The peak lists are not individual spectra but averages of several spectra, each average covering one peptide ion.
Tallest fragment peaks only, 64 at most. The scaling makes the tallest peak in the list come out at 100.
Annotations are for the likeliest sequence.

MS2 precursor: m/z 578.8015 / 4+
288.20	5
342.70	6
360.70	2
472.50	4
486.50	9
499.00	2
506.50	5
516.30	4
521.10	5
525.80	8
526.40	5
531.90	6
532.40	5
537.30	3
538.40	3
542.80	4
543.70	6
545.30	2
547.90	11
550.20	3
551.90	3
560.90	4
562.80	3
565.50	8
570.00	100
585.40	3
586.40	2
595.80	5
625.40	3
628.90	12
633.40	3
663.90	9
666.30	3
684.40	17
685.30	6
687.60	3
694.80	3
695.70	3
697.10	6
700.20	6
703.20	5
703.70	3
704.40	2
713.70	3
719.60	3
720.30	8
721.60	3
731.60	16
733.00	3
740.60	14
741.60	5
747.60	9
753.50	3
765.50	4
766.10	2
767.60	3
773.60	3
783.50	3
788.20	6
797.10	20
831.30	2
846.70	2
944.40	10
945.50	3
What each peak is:
| m/z | ion |
|---|---|
| 288.20 | y2 |
| 532.40 | y4 |
| 585.40 | b5 |
| 633.40 | y5 |
| 684.40 | b6 |
| 685.30 | b6 iso1 |
| 720.30 | y6 |
| 731.60 | b14-18(2+) |
| 740.60 | b14(2+) |
| 783.50 | b7 |
| 797.10 | b15(2+) |
Call: RVDTIVVSAQHADSISTEDLR
Certainty: almost certain
Monoisotopic mass: 2311.1768 Da | Intensity explained: 23% | Cleavages seen: 8 of 20 | From protein: S-adenosylmethionine synthase (sam1, O60198) | Location: 186-206

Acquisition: The sample was sourced from Schizosaccharomyces pombe. MS/MS fragmentation: CID. Fragments were measured at unit resolution, so match them within 0.5 m/z.